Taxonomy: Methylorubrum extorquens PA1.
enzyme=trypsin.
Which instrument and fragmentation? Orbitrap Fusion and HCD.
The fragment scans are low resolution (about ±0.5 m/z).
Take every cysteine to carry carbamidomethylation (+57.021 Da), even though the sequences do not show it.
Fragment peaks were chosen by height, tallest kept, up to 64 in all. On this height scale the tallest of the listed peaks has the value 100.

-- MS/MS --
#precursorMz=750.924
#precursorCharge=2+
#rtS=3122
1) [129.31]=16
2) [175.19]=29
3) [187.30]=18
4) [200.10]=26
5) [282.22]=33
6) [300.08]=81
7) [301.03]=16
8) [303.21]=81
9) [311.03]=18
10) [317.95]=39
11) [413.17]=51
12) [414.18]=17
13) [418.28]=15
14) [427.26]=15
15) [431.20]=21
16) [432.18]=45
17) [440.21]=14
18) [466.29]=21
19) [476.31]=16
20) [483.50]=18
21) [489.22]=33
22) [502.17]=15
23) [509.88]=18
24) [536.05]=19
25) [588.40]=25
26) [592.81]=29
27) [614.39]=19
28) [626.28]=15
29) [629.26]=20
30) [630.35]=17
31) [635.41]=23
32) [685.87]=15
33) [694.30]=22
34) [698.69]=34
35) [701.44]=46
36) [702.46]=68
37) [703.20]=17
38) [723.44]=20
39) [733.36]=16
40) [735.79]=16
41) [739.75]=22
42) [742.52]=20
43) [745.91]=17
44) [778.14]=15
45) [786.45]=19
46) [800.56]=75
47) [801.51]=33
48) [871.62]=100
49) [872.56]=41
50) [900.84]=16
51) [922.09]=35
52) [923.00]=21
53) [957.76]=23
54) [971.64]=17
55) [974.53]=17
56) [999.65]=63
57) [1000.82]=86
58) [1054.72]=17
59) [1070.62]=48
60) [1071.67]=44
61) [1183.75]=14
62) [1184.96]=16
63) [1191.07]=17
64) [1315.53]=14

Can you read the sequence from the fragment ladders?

The 2+ precursor ion, m/z 750.924, has neutral mass 1499.833 Da.

Starting from water plus a proton (19.018), the y series reads from the C-terminus:
y1 175.19: +156.17 = R
y2 303.21: +128.02 = K/Q
y3 418.28: +115.07 = D
y4 489.22: +70.94 = A
y5 588.40: +99.18 = V
y7 800.56: +212.16 = perhaps D + P, or L/I + V (order unknown)
y8 871.62: +71.06 = A
y9 999.65: +128.03 = K/Q
y10 1070.62: +70.97 = A
y11 1183.75: +113.13 = L/I
Subtracting the last y ion from MH+: 317.09 = perhaps M + W (order unknown)

Reading from the N-terminal end, the b series starts at a proton (1.007):
b(n) 431.20: +430.19 = unidentified residues
b(n) 502.17: +70.97 = A
b(n) 630.35: +128.18 = K/Q

Sequence with mass gaps: (317.09 Da)LA(K/Q)A(212.16 Da)VAD(K/Q)R. Each L may be isoleucine.

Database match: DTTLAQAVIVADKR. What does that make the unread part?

The gap of 317.09 is DTT, calculated 317.122.
The gap of 212.16 is VI, calculated 212.152.
The peptide's calculated mass is 1499.831 Da.

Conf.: 99%
Annotated peaks: 871.62 -> y8 | 300.08 -> b3-H2O | 303.21 -> y2 | 800.56 -> y7 | 999.65 -> y9 | 413.17 -> b4-H2O | 1070.62 -> y10 | 701.44 -> y6 or b7 | 872.56 -> y8 M+1 | 801.51 -> y7 M+1 | 489.22 -> y4 | 175.19 -> y1 | 588.40 -> y5 | 431.20 -> b4 | 536.05 -> y10(2+) | 414.18 -> b4-H2O M+1 | 630.35 -> b6 | 418.28 -> y3 | 502.17 -> b5 | 1183.75 -> y11